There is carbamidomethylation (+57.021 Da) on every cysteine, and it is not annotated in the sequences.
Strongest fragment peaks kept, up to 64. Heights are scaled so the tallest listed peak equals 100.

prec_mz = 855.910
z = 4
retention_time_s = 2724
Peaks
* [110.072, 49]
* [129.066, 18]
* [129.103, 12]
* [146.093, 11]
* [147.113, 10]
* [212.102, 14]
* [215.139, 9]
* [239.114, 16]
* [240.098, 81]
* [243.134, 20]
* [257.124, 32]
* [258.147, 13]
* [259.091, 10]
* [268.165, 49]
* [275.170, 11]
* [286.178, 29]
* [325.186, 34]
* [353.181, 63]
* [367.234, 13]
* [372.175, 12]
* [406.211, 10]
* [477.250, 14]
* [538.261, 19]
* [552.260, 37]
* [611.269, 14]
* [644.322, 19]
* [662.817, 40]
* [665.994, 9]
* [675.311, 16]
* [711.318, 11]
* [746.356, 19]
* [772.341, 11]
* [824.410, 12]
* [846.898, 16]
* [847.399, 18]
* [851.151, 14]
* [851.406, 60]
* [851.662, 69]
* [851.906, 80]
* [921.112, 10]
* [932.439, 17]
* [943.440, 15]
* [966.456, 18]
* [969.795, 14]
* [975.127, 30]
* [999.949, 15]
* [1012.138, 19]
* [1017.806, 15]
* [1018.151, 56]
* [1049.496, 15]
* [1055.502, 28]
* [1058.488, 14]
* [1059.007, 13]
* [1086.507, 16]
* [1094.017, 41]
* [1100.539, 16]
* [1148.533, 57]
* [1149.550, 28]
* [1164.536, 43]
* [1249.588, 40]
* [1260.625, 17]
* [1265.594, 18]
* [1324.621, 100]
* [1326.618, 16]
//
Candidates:
#1 QQIEELENHLATQ(+0.98)ANNSHITPQDLSMAMQK | 0.45
#2 QQIEELENHLATQANN(+0.98)SHITPQDLSMAMQK | 0.30
#3 QQIEELENHLATQAN(+0.98)NSHITPQDLSMAMQK | 0.10
The peaks do not settle the modification site.
From protein: Nucleoporin p58/p45 (NUP58, Q9BVL2)
Species: Homo sapiens
Precursor neutral mass: 3419.611 Da
Peak annotations, assuming the first: {"b2-NH3": 240.098, "b15-H2O++": 851.906, "precursor-NH3++++": 851.662, "b3-NH3": 353.181, "precursor-H2O++++": 851.406, "y10": 1148.533, "internal LAT-H2O": 268.165, "immonium H": 110.072, "y20++": 1094.017, "y11": 1249.588, "b9-H2O++": 552.260, "b2": 257.124, "internal LAT": 286.178, "y28+++": 1055.502, "internal IE": 243.134, "b11-H2O++": 644.322, "b8-H2O": 966.456, "b2-H2O": 239.114, "b19++": 1086.507, "b28+++": 1049.496, "y27+++": 1017.806, "y17++": 943.440, "y4": 477.250, "y19++": 1058.488, "b5-NH3": 611.269, "y2-NH3": 258.147, "internal IEE": 372.175, "y1-H2O": 129.103, "y2": 275.170, "y3": 406.211, "internal EE": 259.091, "y1": 147.113, "internal IT": 215.139}

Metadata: Taxonomy: Homo sapiens. The proteins had been digested by trypsin. Fragmentation = HCD.